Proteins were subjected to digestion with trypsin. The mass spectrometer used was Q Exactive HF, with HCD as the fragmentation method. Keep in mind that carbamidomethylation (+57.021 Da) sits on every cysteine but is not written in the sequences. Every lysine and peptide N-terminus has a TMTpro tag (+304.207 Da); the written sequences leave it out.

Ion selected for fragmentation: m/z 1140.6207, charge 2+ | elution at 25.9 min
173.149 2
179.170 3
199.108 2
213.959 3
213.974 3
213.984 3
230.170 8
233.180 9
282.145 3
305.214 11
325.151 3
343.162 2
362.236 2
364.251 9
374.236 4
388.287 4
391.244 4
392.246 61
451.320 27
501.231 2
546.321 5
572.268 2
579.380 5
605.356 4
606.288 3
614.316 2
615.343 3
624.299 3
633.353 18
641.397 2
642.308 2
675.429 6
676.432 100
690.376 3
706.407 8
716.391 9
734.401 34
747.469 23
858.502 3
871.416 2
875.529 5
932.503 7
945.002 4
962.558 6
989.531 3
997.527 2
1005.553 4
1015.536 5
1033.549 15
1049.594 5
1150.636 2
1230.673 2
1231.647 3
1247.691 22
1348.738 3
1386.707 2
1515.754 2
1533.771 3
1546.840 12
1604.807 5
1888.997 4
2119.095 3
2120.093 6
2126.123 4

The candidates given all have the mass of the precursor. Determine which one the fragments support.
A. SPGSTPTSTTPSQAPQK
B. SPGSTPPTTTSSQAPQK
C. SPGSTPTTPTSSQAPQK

C, sequence SPGSTPTTPTSSQAPQK.

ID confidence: 0.99
Assignments: 676.432 [y3], 392.246 [b1], 734.401 [b5], 451.320 [y1], 747.469 [y4], 1247.691 [y9], 633.353 [b4], 1033.549 [b8], 1546.840 [y12], 305.214 [whole tag], 716.391 [b5-H2O], 364.251 [a1], 706.407 [a5], 932.503 [b7], 962.558 [y6], 1049.594 [y7], 546.321 [b3], 1015.536 [b8-H2O], 1604.807 [b14], 875.529 [y5], 579.380 [y2], 1888.997 [y16], 945.002 [y16^2+], 605.356 [a4], 1005.553 [a8], 1533.771 [b13], 615.343 [b4-H2O], 1348.738 [y10], 858.502 [y5-NH3], 1231.647 [b10], 572.268 [internal PTSSQA], 1230.673 [y9-NH3], 199.108 [internal TP], 1515.754 [b13-H2O], 1150.636 [y8], 343.162 [internal PGST], 501.231 [internal PTSSQ]